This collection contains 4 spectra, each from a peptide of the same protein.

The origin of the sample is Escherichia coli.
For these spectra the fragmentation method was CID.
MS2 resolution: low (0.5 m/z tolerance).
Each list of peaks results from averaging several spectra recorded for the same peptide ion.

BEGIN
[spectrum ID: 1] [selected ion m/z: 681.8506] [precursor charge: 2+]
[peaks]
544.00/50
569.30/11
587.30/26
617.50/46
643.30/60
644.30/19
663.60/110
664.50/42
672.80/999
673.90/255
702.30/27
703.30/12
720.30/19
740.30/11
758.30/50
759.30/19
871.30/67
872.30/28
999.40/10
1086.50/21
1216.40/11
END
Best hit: EFSKLDYYGLK, 0.99
What each peak is: 672.80 (precursor-18(2+)); 871.30 (y(7)); 643.30 (y(5)); 544.00 (y(9)(2+)); 758.30 (y(6)); 617.50 (y(10)(2+)); 872.30 (y(7) isotope); 702.30 (b(6)-18); 587.30 (b(5)-18); 720.30 (b(6)); 644.30 (y(5) isotope); 759.30 (y(6) isotope); 740.30 (y(6)-18)

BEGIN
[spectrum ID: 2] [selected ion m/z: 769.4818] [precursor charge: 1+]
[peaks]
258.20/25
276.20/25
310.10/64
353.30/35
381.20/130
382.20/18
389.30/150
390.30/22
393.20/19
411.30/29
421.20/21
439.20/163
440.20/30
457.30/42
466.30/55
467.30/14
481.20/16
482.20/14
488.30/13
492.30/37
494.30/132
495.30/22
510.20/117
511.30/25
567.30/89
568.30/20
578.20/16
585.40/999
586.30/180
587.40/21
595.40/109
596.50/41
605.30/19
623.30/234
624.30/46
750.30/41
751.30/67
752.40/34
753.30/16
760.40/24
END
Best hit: ALPVLEK, 0.99
What each peak is: 585.40 (y(5)); 623.30 (b(6)); 586.30 (y(5) isotope); 389.30 (y(3)); 494.30 (b(5)); 381.20 (b(4)); 595.40 (a(6)); 567.30 (y(5)-18); 624.30 (b(6) isotope); 495.30 (b(5) isotope); 390.30 (y(3) isotope); 568.30 (y(5)-18 isotope); 382.20 (b(4) isotope)

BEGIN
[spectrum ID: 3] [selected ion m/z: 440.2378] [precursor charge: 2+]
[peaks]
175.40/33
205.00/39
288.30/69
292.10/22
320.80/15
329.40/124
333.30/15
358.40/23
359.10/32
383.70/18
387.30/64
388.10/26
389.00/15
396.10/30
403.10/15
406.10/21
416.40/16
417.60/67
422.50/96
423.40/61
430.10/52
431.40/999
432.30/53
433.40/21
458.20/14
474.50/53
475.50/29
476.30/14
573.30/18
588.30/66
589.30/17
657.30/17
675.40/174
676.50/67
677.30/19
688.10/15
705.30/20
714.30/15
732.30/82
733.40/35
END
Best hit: FGSNSVLR, 0.99
What each peak is: 431.40 (precursor-18(2+)); 675.40 (y(6)); 329.40 (y(6)-18(2+)); 732.30 (y(7)); 288.30 (y(2)); 676.50 (y(6) isotope); 588.30 (y(5)); 387.30 (y(3)); 474.50 (y(4)); 205.00 (b(2)); 733.40 (y(7) isotope); 292.10 (b(3)); 406.10 (b(4)); 705.30 (b(7)); 589.30 (y(5) isotope)

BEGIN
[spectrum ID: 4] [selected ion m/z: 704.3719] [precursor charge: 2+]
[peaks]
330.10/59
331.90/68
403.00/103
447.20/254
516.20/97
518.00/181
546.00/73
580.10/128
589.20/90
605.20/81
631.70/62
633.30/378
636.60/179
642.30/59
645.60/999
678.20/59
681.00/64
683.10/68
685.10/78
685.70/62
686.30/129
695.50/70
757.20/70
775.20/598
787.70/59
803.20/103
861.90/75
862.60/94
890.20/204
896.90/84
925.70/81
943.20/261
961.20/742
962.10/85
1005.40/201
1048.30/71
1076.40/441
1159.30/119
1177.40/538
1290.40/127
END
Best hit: FAIADSGLSVSELV, 0.99
What each peak is: 961.20 (b(10)); 775.20 (b(8)); 1177.40 (b(12)); 1076.40 (y(11)); 633.30 (y(6)); 943.20 (b(10)-18); 447.20 (y(4)); 890.20 (y(9)); 1005.40 (y(10)); 518.00 (b(5)); 1290.40 (b(13)); 1159.30 (b(12)-18); 803.20 (y(8)); 403.00 (b(4)); 962.10 (b(10) isotope); 605.20 (b(6)); 546.00 (y(5)); 1048.30 (b(11)); 757.20 (b(8)-18); 331.90 (b(3))

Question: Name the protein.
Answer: Catalase-peroxidase (katG, P13029).

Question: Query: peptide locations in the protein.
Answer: EFSKLDYYGLK (65-75), FAIADSGLSVSELV (455-468), ALPVLEK (509-515), FGSNSVLR (684-691).

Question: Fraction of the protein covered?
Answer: The sequence coverage is 40 of 726 residues, equal to 6%.